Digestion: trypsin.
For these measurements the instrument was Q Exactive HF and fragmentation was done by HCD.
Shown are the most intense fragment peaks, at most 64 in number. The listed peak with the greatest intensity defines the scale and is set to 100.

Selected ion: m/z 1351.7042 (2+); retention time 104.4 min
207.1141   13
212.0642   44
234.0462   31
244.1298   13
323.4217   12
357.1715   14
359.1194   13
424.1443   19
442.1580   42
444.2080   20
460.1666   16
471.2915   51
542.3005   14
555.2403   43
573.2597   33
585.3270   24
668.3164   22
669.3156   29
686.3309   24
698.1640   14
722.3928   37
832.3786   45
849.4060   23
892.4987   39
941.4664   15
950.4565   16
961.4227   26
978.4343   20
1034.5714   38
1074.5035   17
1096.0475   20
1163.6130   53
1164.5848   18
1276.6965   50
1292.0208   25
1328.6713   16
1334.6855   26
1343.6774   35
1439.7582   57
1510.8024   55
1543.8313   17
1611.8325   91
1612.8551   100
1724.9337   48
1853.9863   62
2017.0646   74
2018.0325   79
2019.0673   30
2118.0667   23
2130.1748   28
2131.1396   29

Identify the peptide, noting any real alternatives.
EDNTLLYEITAYLEAAGIHNPLNK
Conf.: fairly confident

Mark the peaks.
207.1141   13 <unknown>
212.0642   44 <unknown>
234.0462   31 <unknown>
244.1298   13 <y2-NH3>
323.4217   12 <unknown>
357.1715   14 <unknown>
359.1194   13 <b3>
424.1443   19 <unknown>
442.1580   42 <b4-H2O>
444.2080   20 <DNTL internal>
460.1666   16 <b4>
471.2915   51 <y4>
542.3005   14 <unknown>
555.2403   43 <b5-H2O>
573.2597   33 <b5>
585.3270   24 <y5>
668.3164   22 <b6-H2O>
669.3156   29 <b6-NH3>
686.3309   24 <b6>
698.1640   14 <unknown>
722.3928   37 <y6>
832.3786   45 <b7-NH3>
849.4060   23 <b7>
892.4987   39 <y8>
941.4664   15 <unknown>
950.4565   16 <unknown>
961.4227   26 <b8-NH3>
978.4343   20 <b8>
1034.5714   38 <y10>
1074.5035   17 <b9-NH3>
1096.0475   20 <unknown>
1163.6130   53 <y11>
1164.5848   18 <unknown>
1276.6965   50 <y12>
1292.0208   25 <unknown>
1328.6713   16 <unknown>
1334.6855   26 <unknown>
1343.6774   35 <unknown>
1439.7582   57 <y13>
1510.8024   55 <y14>
1543.8313   17 <unknown>
1611.8325   91 <y15>
1612.8551   100 <unknown>
1724.9337   48 <y16>
1853.9863   62 <y17>
2017.0646   74 <y18>
2018.0325   79 <unknown>
2019.0673   30 <unknown>
2118.0667   23 <b19>
2130.1748   28 <unknown>
2131.1396   29 <unknown>